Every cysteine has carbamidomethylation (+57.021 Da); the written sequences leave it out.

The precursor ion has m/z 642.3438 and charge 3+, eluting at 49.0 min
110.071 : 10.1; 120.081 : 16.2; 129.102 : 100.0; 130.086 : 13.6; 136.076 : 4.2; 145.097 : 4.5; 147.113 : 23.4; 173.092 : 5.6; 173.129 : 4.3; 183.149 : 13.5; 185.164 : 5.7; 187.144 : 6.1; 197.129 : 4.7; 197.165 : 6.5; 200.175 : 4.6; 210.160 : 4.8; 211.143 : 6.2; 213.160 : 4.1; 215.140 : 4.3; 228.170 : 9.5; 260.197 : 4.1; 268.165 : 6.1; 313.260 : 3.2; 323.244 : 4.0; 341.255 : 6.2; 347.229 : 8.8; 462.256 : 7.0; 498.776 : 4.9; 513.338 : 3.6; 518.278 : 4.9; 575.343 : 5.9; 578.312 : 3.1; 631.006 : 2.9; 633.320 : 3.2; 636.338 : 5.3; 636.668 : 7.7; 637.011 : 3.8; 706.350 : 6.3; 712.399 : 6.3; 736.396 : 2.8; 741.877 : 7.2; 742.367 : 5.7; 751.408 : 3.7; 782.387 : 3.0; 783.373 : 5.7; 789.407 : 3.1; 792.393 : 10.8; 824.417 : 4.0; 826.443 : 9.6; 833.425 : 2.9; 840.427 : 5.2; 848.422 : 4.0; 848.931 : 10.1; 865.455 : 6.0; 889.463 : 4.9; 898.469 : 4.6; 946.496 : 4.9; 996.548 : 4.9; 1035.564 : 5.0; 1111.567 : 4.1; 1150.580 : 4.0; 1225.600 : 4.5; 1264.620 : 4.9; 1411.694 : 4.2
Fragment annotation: 110.071 = imm H; 120.081 = imm F; 129.102 = y1-H2O+; 130.086 = y1-NH3+; 147.113 = y1+; 200.175 = a2+; 210.160 = b2-H2O+; 211.143 = b2-NH3+; 228.170 = b2+; 260.197 = y2+; 313.260 = a3+; 323.244 = b3-H2O+; 341.255 = b3+; 347.229 = y3+; 462.256 = y4+; 513.338 = b5+; 575.343 = y5+; 633.320 = y11++; 636.338 = precursor-H2O+++; 636.668 = precursor-NH3+++; 712.399 = y6+; 742.367 = y13++; 824.417 = b15-H2O++; 826.443 = y7+; 833.425 = b15++; 840.427 = y15-H2O++
Proposed peptides: {"KVITAFNDD[Dehydrated]LNHLDSLK": "fair", "KVITAFND[Dehydrated]DLNHLDSLK": "speculative"}
Positional isomers that this scan does not fully resolve.
Measured neutral mass: 1924.010 Da

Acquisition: Species listed for the study: Homo sapiens and Mus musculus. Sample conditions: strain: C57BL/6; material: cerebellum; genotype: wild type; extract: whole tissue lysate (8 M urea); method: Orbitrap Exploris 480. Protease for the digest: trypsin. Fragmentation = HCD.